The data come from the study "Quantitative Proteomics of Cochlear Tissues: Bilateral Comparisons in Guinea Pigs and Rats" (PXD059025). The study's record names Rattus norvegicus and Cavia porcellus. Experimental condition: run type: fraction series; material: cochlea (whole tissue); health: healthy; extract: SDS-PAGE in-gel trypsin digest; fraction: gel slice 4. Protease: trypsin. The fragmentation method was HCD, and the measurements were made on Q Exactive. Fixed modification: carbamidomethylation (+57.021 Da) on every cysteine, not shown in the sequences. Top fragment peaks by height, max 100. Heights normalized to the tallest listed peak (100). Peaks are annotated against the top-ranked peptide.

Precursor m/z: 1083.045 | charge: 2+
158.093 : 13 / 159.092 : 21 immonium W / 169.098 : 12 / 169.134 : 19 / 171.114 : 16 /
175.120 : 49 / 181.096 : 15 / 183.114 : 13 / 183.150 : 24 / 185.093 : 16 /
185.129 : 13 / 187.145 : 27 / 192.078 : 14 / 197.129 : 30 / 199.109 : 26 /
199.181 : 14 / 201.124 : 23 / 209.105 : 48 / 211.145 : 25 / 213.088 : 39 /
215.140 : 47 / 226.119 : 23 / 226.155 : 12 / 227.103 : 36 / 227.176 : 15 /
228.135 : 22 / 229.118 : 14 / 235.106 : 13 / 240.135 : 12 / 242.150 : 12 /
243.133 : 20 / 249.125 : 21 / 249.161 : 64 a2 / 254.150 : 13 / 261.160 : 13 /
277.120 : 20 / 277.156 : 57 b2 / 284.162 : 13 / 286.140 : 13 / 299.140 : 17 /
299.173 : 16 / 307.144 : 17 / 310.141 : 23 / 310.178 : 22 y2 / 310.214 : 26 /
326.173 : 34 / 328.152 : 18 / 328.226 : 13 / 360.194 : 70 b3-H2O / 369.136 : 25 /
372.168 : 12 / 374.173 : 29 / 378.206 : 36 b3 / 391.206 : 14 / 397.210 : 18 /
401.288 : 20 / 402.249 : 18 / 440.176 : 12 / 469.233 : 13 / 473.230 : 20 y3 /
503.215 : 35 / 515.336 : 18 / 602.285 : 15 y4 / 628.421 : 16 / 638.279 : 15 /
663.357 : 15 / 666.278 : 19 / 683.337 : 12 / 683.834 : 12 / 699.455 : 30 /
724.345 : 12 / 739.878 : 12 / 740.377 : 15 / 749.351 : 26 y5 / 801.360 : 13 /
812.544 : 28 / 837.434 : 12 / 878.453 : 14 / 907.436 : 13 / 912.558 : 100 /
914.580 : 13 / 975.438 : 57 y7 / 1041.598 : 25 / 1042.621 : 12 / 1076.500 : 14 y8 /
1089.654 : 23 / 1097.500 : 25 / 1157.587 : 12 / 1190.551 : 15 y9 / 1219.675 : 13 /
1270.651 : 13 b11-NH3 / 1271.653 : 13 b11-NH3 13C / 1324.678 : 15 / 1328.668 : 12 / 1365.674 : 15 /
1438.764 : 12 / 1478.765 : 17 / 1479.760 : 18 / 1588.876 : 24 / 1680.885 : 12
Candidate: YLTLLNAWNTPEFEYYK
Confidence: high
Formula: C105H145N21O29 | Matched intensity: 21% | Backbone bonds with an ion: 9 of 16 | Species: Cavia porcellus